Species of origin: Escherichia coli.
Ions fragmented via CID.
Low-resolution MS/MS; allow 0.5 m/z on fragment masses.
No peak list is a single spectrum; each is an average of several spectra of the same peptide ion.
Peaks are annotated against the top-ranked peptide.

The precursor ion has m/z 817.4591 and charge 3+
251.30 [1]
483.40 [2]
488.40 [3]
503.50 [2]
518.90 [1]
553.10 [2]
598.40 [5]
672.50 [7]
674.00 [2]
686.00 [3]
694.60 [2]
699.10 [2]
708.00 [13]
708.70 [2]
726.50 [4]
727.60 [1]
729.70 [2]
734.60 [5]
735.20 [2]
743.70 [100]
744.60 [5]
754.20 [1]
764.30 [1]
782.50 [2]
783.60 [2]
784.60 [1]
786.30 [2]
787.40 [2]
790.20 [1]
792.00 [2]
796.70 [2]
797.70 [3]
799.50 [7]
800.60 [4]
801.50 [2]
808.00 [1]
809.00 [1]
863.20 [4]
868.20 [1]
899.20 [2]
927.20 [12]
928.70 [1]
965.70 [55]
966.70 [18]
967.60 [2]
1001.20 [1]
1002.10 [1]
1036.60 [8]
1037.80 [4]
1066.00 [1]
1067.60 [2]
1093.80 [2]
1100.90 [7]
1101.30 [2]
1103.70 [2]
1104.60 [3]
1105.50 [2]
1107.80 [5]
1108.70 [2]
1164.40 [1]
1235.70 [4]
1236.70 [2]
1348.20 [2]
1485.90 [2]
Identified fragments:
743.70,b16++
965.70,y10 or y21++
708.00,b15++
927.20,b20++
1036.60,y11
1100.90,y24++
799.50,b8-H2O
1107.80,y12
598.40,y6
726.50,y7
863.20,b19++
797.70,y8
1104.60,b11
674.00,y15++
792.00,b17++
1485.90,b16
1067.60,b23++
503.50,b5-H2O
1108.70,y12 M+1
1105.50,b11 M+1
727.60,y7 M+1
Possible identities: {"HLAKAPAKESAPAAAAPAAQPALAAR": 0.90}
Molecular formula: C108H180N34O31; Explained intensity: 70%; Cleavages seen: 10 of 25; Protein: Dihydrolipoyllysine-residue succinyltransferase component of 2-oxoglutarate dehydrogenase complex (sucB, P0AFG6); Position in protein: 149-174; Taxon: Escherichia coli